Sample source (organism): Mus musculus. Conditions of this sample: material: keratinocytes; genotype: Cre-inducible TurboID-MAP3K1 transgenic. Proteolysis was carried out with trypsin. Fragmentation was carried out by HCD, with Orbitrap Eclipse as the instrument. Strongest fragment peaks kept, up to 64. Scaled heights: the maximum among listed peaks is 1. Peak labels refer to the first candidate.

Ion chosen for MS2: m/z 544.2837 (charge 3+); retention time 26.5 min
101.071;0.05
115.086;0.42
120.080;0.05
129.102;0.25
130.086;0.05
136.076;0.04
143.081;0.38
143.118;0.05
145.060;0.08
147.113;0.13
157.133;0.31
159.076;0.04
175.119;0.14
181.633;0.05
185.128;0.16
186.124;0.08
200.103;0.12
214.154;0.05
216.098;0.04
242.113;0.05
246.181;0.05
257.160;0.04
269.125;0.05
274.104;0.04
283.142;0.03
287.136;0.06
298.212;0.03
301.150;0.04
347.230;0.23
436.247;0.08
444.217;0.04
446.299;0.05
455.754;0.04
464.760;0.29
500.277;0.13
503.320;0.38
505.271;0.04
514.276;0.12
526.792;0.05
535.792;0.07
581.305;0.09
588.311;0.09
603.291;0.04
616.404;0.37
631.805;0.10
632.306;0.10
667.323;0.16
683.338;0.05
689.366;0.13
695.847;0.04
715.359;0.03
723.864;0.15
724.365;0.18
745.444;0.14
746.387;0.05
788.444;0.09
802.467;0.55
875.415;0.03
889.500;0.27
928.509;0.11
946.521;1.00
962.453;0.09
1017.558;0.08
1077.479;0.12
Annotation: 175.119 (y1 +R); 588.311 (y5); 689.366 (y6 +T); 875.415 (y7 +E[Carbamidomethyl]); 962.453 (y8 +S); 1077.479 (y9 +D); 603.291 (y10^2 +K); 631.805 (y11^2 +G); 667.323 (y12^2 +A); 723.864 (y13^2 +L); 185.128 (b2 +AL); 298.212 (b3 +L); 157.133 (a2); 632.306 (y11^2 isotope); 724.365 (y13^2 isotope)
Proposed sequence: ALLAGKDSE[Carbamidomethyl]TGENIR (weak, 60%) / ALLAGKDSETGE[Carbamidomethyl]NIR (very weak, 10%) / other (very weak, 30%)
Localization is not certain.